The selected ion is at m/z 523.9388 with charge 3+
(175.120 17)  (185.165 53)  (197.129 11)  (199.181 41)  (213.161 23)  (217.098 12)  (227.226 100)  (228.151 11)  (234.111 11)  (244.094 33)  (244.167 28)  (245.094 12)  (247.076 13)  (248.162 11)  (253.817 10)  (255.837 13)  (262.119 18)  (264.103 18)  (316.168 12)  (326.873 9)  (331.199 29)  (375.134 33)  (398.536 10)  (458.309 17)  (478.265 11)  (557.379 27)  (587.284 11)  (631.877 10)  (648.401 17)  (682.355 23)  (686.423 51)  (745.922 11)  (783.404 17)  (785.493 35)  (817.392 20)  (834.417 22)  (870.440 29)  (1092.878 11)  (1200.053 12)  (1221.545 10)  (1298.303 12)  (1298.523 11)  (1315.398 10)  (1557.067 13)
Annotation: 244.167 -> y2 +PK | 331.199 -> y3 +S | 478.265 -> y4 +F | 682.355 -> y6 +GF | 783.404 -> y7 +T | 870.440 -> y8 +S | 213.161 -> b2 +LV | 587.284 -> b5 +MDQ | 185.165 -> a2 | 375.134 -> internal MDQ
Leading candidate: LVMDQISTGFFSPK (confident)
Chemical formula: C72H112N16O21S | Precursor error: +2.4 ppm | Cleavages seen: 8 of 13 | From protein: Alpha-1,4 glucan phosphorylase (pygb, A4IG19)

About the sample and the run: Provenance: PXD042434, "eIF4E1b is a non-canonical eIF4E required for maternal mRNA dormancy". The origin of the sample is Danio rerio. enzyme=trypsin. Fragmented by HCD.